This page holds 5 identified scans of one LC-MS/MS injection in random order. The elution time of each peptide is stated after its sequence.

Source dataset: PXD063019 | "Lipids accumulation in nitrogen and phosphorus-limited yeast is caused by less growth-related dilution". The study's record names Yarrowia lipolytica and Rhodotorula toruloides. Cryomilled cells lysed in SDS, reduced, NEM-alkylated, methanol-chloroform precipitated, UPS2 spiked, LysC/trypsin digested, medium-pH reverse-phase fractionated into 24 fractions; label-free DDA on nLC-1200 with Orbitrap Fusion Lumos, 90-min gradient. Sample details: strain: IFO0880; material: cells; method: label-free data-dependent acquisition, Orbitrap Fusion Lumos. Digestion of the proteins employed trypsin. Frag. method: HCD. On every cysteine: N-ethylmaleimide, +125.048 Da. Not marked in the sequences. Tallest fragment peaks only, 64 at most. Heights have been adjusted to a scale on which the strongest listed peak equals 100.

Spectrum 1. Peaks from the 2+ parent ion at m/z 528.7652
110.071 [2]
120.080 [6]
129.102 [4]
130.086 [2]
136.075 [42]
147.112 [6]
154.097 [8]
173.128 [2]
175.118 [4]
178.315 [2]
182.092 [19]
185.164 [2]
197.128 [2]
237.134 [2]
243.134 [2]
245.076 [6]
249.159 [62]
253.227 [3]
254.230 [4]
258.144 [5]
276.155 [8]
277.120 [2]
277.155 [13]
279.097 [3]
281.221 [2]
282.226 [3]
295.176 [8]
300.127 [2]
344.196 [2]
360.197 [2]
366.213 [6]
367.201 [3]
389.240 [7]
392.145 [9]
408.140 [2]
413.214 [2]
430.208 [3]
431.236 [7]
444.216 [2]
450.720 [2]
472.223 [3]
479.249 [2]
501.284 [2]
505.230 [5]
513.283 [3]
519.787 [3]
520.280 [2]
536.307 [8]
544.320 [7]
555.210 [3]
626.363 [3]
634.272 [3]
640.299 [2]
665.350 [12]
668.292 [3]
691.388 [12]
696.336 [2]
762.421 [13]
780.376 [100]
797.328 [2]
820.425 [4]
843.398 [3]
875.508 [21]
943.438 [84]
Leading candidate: IYDEFLEK
Posterior probability: 0.99
Other candidates: none found
Peak labels:
110.071 [2] ?
120.080 [6] Imm-F
129.102 [4] y1-H2O
130.086 [2] y1-NH3
136.075 [42] Imm-Y
147.112 [6] y1
154.097 [8] ?
173.128 [2] ?
175.118 [4] ?
178.315 [2] ?
182.092 [19] ?
185.164 [2] ?
197.128 [2] ?
237.134 [2] ?
243.134 [2] int(LE)
245.076 [6] int(DE)
249.159 [62] a2
253.227 [3] ?
254.230 [4] ?
258.144 [5] y2-H2O
276.155 [8] y2
277.120 [2] int(EF)
277.155 [13] b2
279.097 [3] int(YD)
281.221 [2] ?
282.226 [3] ?
295.176 [8] ?
300.127 [2] ?
344.196 [2] ?
360.197 [2] ?
366.213 [6] ?
367.201 [3] ?
389.240 [7] y3
392.145 [9] int(DEF)
408.140 [2] int(YDE)
413.214 [2] ?
430.208 [3] ?
431.236 [7] ?
444.216 [2] ?
450.720 [2] ?
472.223 [3] y7 2+
479.249 [2] ?
501.284 [2] ?
505.230 [5] int(DEFL)
513.283 [3] ?
519.787 [3] ?
520.280 [2] ?
536.307 [8] y4
544.320 [7] ?
555.210 [3] int(YDEF)
626.363 [3] ?
634.272 [3] ?
640.299 [2] a5
665.350 [12] y5
668.292 [3] b5
691.388 [12] ?
696.336 [2] ?
762.421 [13] ?
780.376 [100] y6
797.328 [2] ?
820.425 [4] ?
843.398 [3] ?
875.508 [21] ?
943.438 [84] y7
Recorded at 52.6 min

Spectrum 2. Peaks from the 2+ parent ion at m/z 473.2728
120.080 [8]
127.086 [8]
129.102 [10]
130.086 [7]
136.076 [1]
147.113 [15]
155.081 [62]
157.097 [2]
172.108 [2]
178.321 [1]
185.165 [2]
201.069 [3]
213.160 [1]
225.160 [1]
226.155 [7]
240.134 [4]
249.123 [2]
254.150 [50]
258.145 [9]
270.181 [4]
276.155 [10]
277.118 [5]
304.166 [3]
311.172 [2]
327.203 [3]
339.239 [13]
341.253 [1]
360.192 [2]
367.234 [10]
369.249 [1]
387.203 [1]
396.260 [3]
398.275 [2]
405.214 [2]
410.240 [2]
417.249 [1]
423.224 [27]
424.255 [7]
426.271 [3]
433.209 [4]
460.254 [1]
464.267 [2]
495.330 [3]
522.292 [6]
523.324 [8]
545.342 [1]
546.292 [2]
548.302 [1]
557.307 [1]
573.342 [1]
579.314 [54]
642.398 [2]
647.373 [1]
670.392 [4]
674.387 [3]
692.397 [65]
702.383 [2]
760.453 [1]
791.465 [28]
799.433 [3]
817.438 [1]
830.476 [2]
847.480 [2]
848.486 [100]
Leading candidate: PGVIGVFEK
Posterior probability: 0.99
Other candidates: none found
Peak labels:
120.080 [8] Imm-F
127.086 [8] a2
129.102 [10] y1-H2O
130.086 [7] y1-NH3
136.076 [1] ?
147.113 [15] y1
155.081 [62] b2
157.097 [2] int(GV)
172.108 [2] ?
178.321 [1] ?
185.165 [2] int(VI-CO)
201.069 [3] ?
213.160 [1] int(VI)
225.160 [1] ?
226.155 [7] a3
240.134 [4] ?
249.123 [2] int(FE-CO)
254.150 [50] b3
258.145 [9] y2-H2O
270.181 [4] int(GVI)
276.155 [10] y2
277.118 [5] int(FE)
304.166 [3] int(GVF)
311.172 [2] ?
327.203 [3] int(GVIG)
339.239 [13] a4
341.253 [1] ?
360.192 [2] ?
367.234 [10] b4
369.249 [1] int(VIGV)
387.203 [1] ?
396.260 [3] a5
398.275 [2] ?
405.214 [2] y3-H2O
410.240 [2] ?
417.249 [1] int(IGVF)
423.224 [27] y3
424.255 [7] b5
426.271 [3] ?
433.209 [4] int(GVFE)
460.254 [1] ?
464.267 [2] parent-H2O 2+
495.330 [3] a6
522.292 [6] y4
523.324 [8] b6
545.342 [1] ?
546.292 [2] ?
548.302 [1] ?
557.307 [1] ?
573.342 [1] ?
579.314 [54] y5
642.398 [2] a7
647.373 [1] ?
670.392 [4] b7
674.387 [3] y6-H2O
692.397 [65] y6
702.383 [2] ?
760.453 [1] ?
791.465 [28] y7
799.433 [3] b8
817.438 [1] ?
830.476 [2] y8-H2O
847.480 [2] ?
848.486 [100] y8
Recorded at 60.8 min

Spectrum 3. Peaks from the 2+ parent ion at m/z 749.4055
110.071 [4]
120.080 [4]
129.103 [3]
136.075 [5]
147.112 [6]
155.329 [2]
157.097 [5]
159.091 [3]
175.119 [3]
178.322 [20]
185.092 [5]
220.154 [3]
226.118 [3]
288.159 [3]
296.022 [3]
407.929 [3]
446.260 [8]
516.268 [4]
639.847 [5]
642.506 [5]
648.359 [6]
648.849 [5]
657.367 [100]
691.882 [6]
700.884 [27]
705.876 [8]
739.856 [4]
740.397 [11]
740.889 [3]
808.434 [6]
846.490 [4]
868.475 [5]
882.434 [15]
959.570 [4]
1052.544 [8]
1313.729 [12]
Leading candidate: PSPQELRPFPTTK
Posterior probability: 0.99
Other candidates: none found
Peak labels:
110.071 [4] ?
120.080 [4] Imm-F
129.103 [3] y1-H2O
136.075 [5] ?
147.112 [6] y1
155.329 [2] ?
157.097 [5] a2
159.091 [3] ?
175.119 [3] ?
178.322 [20] ?
185.092 [5] b2
220.154 [3] ?
226.118 [3] int(PQ)
288.159 [3] ?
296.022 [3] ?
407.929 [3] ?
446.260 [8] y4
516.268 [4] ?
639.847 [5] ?
642.506 [5] ?
648.359 [6] y11-H2O 2+
648.849 [5] y11-NH3 2+
657.367 [100] y11 2+
691.882 [6] y12-H2O 2+
700.884 [27] y12 2+
705.876 [8] ?
739.856 [4] ?
740.397 [11] parent-H2O 2+
740.889 [3] parent-NH3 2+
808.434 [6] b7
846.490 [4] y7
868.475 [5] ?
882.434 [15] ?
959.570 [4] y8
1052.544 [8] b9
1313.729 [12] y11
Recorded at 56.2 min

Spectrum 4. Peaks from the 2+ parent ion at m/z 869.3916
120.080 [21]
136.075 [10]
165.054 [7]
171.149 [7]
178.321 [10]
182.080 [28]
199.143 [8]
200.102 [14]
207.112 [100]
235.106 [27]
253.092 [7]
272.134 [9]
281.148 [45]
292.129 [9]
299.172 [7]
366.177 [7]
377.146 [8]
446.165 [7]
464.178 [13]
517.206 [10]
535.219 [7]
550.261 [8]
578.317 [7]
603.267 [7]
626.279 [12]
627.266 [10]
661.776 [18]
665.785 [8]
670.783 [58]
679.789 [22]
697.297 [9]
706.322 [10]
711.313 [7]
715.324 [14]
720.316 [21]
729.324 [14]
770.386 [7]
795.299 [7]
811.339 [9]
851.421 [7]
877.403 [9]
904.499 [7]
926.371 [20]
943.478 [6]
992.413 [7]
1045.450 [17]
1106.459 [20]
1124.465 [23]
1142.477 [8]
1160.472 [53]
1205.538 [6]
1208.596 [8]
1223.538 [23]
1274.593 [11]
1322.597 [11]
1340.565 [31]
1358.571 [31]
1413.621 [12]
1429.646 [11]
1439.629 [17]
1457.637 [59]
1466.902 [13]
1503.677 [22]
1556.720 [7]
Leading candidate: SFGGDAMELHDPTVVY
Posterior probability: 0.99
Other candidates: none found
Peak labels:
120.080 [21] Imm-F
136.075 [10] Imm-Y
165.054 [7] ?
171.149 [7] int(VV-CO)
178.321 [10] ?
182.080 [28] y1
199.143 [8] int(VV)
200.102 [14] ?
207.112 [100] a2
235.106 [27] b2
253.092 [7] int(HD)
272.134 [9] ?
281.148 [45] y2
292.129 [9] b3
299.172 [7] ?
366.177 [7] int(LHD)
377.146 [8] int(FGGD)
446.165 [7] b5-H2O
464.178 [13] b5
517.206 [10] b6-H2O
535.219 [7] b6
550.261 [8] ?
578.317 [7] y5
603.267 [7] ?
626.279 [12] ?
627.266 [10] ?
661.776 [18] ?
665.785 [8] ?
670.783 [58] b13-H2O 2+
679.789 [22] b13 2+
697.297 [9] ?
706.322 [10] ?
711.313 [7] ?
715.324 [14] ?
720.316 [21] b14-H2O 2+
729.324 [14] b14 2+
770.386 [7] ?
795.299 [7] b8
811.339 [9] ?
851.421 [7] ?
877.403 [9] ?
904.499 [7] ?
926.371 [20] ?
943.478 [6] y8
992.413 [7] ?
1045.450 [17] b10
1106.459 [20] ?
1124.465 [23] ?
1142.477 [8] b11-H2O
1160.472 [53] b11
1205.538 [6] ?
1208.596 [8] ?
1223.538 [23] ?
1274.593 [11] y11
1322.597 [11] ?
1340.565 [31] b13-H2O
1358.571 [31] b13
1413.621 [12] ?
1429.646 [11] a14
1439.629 [17] b14-H2O
1457.637 [59] b14
1466.902 [13] ?
1503.677 [22] y14
1556.720 [7] b15
Recorded at 68.6 min

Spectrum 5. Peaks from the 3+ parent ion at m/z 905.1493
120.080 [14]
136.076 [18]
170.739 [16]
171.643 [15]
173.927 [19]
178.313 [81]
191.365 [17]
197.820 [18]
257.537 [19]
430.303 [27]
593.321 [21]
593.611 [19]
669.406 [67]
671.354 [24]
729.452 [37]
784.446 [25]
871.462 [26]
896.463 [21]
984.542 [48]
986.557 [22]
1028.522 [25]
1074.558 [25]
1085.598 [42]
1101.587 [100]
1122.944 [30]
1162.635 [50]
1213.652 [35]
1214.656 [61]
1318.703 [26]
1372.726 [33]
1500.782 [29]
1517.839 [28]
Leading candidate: RLNTAIN(+0.98)SLTQQSAIDEQALDAVLK
Posterior probability: 0.95
Other candidates: none found
Peak labels:
120.080 [14] ?
136.076 [18] ?
170.739 [16] ?
171.643 [15] ?
173.927 [19] ?
178.313 [81] ?
191.365 [17] ?
197.820 [18] ?
257.537 [19] ?
430.303 [27] y4
593.321 [21] ?
593.611 [19] ?
669.406 [67] b6
671.354 [24] b12 2+
729.452 [37] y7
784.446 [25] b7
871.462 [26] b8
896.463 [21] ?
984.542 [48] b9
986.557 [22] y9
1028.522 [25] b19 2+
1074.558 [25] ?
1085.598 [42] b10
1101.587 [100] y10
1122.944 [30] ?
1162.635 [50] ?
1213.652 [35] b11
1214.656 [61] y11
1318.703 [26] ?
1372.726 [33] y13
1500.782 [29] y14
1517.839 [28] ?
Recorded at 81.0 min